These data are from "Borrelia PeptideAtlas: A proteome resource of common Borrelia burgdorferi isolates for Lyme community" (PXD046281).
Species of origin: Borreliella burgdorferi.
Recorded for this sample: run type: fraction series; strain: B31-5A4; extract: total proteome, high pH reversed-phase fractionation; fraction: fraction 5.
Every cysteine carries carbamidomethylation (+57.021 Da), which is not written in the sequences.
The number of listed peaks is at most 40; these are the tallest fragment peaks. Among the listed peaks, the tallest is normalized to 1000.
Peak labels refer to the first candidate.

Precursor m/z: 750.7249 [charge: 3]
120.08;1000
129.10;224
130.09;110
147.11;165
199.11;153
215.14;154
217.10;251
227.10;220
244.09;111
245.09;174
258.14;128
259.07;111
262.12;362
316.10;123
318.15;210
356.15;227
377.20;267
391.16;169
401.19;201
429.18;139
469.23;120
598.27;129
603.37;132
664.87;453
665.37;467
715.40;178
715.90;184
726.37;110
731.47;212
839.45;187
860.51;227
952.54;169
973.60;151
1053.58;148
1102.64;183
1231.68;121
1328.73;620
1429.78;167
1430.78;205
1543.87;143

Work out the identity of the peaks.
147.11 is y1, 377.20 is y3, 603.37 is y5, 731.47 is y6, 860.51 is y7, 973.60 is y8, 1102.64 is y9, 1231.68 is y10, 1328.73 is y11, 664.87 is y11²⁺, 1429.78 is y12, 715.40 is y12²⁺, 262.12 is b2, 391.16 is b3, 129.10 is y1-H2O, 130.09 is y1-NH3, 258.14 is y2-H2O, 245.09 is b2-NH3, 199.11 is internal TP, 215.14 is internal IT, 227.10 is internal PE, 244.09 is internal NE, 318.15 is internal M[Oxidation]GI, 356.15 is internal PEE, 469.23 is internal PEEI, 598.27 is internal PEEIE, 726.37 is internal PEEIEK, 120.08 is imm. F, 665.37 is y11²⁺ iso1, 715.90 is y12²⁺ iso1, 1430.78 is y12 iso1

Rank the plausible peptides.
FNEM[Oxidation]GIITPEEIEKLITEK
P(correct): 0.99